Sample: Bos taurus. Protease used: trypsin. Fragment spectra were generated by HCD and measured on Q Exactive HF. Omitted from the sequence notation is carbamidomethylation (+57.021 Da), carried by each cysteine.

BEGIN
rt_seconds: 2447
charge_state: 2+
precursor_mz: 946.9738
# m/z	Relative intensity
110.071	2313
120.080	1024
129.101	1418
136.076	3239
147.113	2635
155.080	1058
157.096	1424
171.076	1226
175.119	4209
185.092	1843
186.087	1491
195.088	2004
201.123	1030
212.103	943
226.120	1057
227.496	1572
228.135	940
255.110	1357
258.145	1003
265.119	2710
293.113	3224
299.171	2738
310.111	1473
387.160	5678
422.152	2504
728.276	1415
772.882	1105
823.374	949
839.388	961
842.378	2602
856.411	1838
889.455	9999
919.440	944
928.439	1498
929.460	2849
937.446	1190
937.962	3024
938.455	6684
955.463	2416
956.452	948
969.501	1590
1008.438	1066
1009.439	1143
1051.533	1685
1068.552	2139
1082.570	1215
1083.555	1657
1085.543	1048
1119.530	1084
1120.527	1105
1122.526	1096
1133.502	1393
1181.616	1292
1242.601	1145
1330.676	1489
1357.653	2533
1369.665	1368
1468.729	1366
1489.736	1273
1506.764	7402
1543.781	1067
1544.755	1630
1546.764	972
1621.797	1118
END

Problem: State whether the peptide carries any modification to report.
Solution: None.

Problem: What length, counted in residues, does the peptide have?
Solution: Residue count: 16.

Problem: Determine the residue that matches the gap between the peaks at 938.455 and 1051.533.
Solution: Delta = 113.078; match: leucine or isoleucine (L/I) (residue mass 113.084).

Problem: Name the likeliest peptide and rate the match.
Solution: DRDPNNLLISCAVSYR
Match confidence: firm, 99%

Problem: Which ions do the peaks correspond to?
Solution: imm. Y = 136.076, y1 = 175.119, IS internal = 201.123, PN internal = 212.103, NL internal = 228.135, b2-NH3 = 255.110, AVS internal = 258.145, b3 = 387.160, y7 = 842.378, y15 2+ = 889.455, y8-H2O = 937.446, precursor-H2O 2+ = 937.962, b8 = 938.455, y8 = 955.463, b9 = 1051.533, y9 = 1068.552, y10 = 1181.616, b12 = 1369.665, b13 = 1468.729, y13-NH3 = 1489.736, y13 = 1506.764, y14 = 1621.797

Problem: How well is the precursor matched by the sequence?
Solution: Expected m/z 946.9678; deviation +6.3 ppm.

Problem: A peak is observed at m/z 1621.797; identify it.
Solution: m/z 1621.797 is labelled y14, which refers to the last 14 residues (DPNNLLISCAVSYR), charge 1+.

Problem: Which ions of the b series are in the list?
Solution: b3, b8, b9, b12 and b13.

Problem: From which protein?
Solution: Tenascin XB (TNXB, A0AAA9RSG2), residues 4300 to 4315; the same sequence is also encoded elsewhere (other genes: 1).